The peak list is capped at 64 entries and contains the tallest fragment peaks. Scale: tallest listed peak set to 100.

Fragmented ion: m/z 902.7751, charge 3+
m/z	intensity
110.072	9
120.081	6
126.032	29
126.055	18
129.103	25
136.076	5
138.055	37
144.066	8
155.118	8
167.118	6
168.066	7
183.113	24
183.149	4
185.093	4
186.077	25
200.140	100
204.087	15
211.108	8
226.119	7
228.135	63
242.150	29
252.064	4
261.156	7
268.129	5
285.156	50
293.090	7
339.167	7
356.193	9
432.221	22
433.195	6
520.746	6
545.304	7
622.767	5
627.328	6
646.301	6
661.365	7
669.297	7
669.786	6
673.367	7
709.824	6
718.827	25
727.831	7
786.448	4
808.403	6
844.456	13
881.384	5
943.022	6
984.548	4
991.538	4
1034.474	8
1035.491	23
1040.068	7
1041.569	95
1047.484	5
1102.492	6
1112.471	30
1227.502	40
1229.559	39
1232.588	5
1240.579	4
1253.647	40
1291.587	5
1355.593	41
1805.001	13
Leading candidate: NLGALQFTNDDKVPNGPTLQIGNNK + a calcium ion in place of two protons (+37.947 Da) (site open), probability 0.90
Annotated peaks: y2 = 261.156, y4 = 432.221, y5 = 545.304, y6 = 673.367, y7 = 786.448, y9 = 984.548, y10 = 1041.569, b2 = 228.135, b3 = 285.156, b4 = 356.193, b11 = 1227.502, b12 = 1355.593, b13^2+ = 727.831, y1-18 = 129.103, b2-17 = 211.108, b3-17 = 268.129, b4-17 = 339.167, b12-18^2+ = 669.297, b12-17^2+ = 669.786, b13-18^2+ = 718.827, a2 = 200.140, int. LQ = 242.150, imm(F) = 120.081

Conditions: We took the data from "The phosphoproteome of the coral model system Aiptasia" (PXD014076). This sample is of Exaiptasia diaphana origin. Digest: trypsin. Fragment peaks have been charge-reduced to 1+ wherever their charge could be determined.